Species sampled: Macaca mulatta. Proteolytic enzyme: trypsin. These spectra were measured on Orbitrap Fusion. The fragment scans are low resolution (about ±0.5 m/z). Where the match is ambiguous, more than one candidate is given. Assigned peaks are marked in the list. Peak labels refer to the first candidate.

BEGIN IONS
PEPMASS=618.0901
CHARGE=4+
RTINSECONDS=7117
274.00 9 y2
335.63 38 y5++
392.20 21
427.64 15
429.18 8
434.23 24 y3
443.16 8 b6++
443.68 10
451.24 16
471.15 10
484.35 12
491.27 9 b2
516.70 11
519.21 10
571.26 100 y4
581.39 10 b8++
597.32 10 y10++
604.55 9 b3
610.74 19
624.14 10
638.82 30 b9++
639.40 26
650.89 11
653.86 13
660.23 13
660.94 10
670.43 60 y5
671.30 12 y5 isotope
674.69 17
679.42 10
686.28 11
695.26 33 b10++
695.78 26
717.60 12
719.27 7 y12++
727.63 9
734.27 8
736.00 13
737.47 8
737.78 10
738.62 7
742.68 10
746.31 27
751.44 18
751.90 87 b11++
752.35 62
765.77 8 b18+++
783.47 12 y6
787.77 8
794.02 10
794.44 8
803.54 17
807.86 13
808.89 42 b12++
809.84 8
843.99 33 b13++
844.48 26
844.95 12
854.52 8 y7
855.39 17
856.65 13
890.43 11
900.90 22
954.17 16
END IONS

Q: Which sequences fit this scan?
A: (+304.21)-GELSGHFEDLLLAIVHC(+57.02)VR (0.99)